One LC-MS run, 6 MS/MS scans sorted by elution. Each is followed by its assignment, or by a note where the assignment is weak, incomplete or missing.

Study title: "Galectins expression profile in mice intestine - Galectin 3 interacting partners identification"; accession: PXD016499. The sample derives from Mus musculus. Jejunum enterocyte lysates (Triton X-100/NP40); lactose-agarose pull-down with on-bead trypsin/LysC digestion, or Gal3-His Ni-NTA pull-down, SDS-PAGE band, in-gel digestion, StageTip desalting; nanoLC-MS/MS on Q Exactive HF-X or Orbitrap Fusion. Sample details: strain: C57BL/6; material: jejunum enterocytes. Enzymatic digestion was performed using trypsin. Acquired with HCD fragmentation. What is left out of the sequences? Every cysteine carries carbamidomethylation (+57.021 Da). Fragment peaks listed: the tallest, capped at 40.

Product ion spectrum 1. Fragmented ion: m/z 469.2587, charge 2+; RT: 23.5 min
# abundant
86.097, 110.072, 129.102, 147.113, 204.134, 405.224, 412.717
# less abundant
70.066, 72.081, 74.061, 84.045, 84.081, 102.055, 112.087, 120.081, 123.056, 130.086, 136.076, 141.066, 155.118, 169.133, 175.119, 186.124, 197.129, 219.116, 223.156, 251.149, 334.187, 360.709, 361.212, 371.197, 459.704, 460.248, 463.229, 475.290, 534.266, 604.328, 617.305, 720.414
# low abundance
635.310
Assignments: 72.081 immonium V, 74.061 immonium T, 84.045 immonium E-H2O, 84.081 immonium K-NH3, 86.097 immonium L/I, 102.055 immonium E, 110.072 immonium H, 129.102 y1-H2O, 130.086 y1-NH3, 147.113 y1, 169.133 a2, 186.124 y2-H2O, 197.129 b2, 204.134 y2, 334.187 b3, 371.197 y7^2+, 460.248 precursor-H2O^2+, 463.229 b4, 475.290 y5, 534.266 b5, 604.328 y6, 617.305 b6-H2O, 635.310 b6
Ranked matches: {"[+26.0157]-LGHEATVGK": "moderate, 70%", "none of these": "very low, 30%"}

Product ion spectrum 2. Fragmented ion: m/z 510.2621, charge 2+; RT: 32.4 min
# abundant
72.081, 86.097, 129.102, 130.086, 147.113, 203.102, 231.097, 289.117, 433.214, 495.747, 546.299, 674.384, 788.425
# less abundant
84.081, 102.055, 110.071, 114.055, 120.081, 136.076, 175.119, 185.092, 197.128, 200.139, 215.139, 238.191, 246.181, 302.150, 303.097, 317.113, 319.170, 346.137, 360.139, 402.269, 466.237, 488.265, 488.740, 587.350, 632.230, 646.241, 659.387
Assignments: 86.097 immonium L/I, 102.055 immonium E, 175.119 y1, 203.102 a2, 231.097 b2, 319.170 y3, 360.139 b3, 433.214 y4, 546.299 y5, 659.387 y6, 788.425 y7
Ranked matches: {"TEELINSGR via the M+1 peak": "very high, 99%"}

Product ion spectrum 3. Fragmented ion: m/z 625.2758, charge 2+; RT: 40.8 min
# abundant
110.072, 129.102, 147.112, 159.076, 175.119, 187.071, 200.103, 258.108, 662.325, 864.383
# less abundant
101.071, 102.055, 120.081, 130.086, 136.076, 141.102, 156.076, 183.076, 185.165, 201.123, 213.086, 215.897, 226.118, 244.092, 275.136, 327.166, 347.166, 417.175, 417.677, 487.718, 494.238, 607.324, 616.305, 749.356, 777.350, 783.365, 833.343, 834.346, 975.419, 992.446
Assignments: 101.071 immonium Q, 120.081 immonium F, 159.076 a2, 175.119 y1, 187.071 b2, 200.103 int AQ, 244.092 int QS[+27.9949], 258.108 b3, 347.166 y3, 487.718 y9-H2O^2+, 494.238 y4, 662.325 y6, 749.356 y7, 864.383 y8, 975.419 y9-NH3, 992.446 y9
Ranked matches: {"DAAQS[+27.9949]SPAFGDR": "low, 50%", "DAAQSS[+27.9949]PAFGDR": "low, 40%"}
The doubt is over which residue is modified.

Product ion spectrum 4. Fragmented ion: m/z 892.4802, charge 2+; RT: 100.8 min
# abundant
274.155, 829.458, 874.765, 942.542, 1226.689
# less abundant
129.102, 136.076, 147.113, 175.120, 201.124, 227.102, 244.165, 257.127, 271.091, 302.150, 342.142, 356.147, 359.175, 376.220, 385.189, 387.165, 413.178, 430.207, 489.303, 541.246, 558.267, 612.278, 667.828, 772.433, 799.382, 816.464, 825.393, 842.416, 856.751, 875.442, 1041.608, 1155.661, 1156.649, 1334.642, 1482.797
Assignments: 129.102 y1-H2O, 147.113 y1, 274.155 a2, 302.150 b2, 342.142 b3-NH3, 359.175 b3, 376.220 y3, 413.178 b4-NH3, 430.207 b4, 489.303 y4, 541.246 b5-NH3, 558.267 b5, 612.278 b6-NH3, 772.433 y6, 825.393 b8-NH3, 829.458 y7, 842.416 b8, 942.542 y8, 1041.608 y9, 1155.661 y10, 1226.689 y11, 1482.797 y14
Ranked matches: {"[+26.0157]-QFGAQANVIGPWIQTK": "moderate, 65%", "none of these": "very low, 35%"}

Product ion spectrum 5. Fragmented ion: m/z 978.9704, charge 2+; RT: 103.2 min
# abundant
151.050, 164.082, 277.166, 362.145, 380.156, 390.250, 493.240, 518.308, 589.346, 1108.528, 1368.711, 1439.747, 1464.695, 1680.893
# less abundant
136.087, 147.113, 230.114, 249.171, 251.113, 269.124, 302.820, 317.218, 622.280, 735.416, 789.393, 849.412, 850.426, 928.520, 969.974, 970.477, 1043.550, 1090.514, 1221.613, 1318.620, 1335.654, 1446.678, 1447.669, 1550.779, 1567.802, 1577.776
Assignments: none made
Ranked matches: no confident match

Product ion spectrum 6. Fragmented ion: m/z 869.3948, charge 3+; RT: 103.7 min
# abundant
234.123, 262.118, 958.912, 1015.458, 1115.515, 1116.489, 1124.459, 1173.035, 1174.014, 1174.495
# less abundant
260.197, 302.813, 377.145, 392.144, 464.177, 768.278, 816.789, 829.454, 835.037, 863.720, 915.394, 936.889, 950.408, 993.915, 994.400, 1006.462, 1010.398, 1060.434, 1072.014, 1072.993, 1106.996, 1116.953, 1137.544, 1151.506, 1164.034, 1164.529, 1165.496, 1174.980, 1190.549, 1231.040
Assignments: 234.123 a2, 260.197 y2, 262.118 b2, 377.145 b3, 464.177 b4, 863.720 precursor-NH3^3+, 915.394 y16^2+, 950.408 y17-NH3^2+, 958.912 y17^2+, 1006.462 y18-H2O^2+, 1015.458 y18^2+, 1072.014 y19^2+, 1106.996 y20-NH3^2+, 1115.515 y20^2+, 1164.034 y21-H2O^2+, 1164.529 y21-NH3^2+, 1173.035 y21^2+
Ranked matches: {"NFDSLISSNCTEELENAGVEVLK + a potassium ion in place of a proton (+37.956 Da) (site open)": "low, 40%", "none of these": "low, 60%"}